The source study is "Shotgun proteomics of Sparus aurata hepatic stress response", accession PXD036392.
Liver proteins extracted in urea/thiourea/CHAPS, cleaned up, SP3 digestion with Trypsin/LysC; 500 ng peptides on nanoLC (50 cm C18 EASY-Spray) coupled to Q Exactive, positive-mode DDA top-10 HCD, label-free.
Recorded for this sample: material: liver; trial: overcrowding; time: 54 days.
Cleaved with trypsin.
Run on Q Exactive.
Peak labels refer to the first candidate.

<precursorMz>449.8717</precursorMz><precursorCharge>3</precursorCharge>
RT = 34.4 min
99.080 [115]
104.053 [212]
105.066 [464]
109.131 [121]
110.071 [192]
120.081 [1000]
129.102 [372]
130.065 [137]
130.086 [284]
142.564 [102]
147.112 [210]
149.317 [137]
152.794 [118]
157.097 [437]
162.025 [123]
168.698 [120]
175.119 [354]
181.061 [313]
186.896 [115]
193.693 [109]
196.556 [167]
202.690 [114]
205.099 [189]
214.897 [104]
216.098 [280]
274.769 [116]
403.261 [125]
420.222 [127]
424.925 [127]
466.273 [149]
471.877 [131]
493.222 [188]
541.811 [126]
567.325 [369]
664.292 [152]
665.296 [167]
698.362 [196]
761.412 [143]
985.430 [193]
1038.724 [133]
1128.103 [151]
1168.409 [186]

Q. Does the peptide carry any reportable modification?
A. No reportable modification.

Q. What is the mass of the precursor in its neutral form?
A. The calculation (m/z − 1.00728) × 3 returns 1346.593 Da.

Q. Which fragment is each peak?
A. 175.12 y1 | 466.27 y3 | 567.33 y4 | 698.36 y5 | 985.43 y8 | 493.22 y8^2+ | 216.10 b2 | 104.05 imm M | 120.08 imm F

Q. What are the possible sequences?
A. {"SQFGDDMTYKR": "99%"}

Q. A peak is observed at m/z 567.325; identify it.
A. The annotation at m/z 567.325 is y4, which stands for the last 4 residues (TYKR), charge 1+.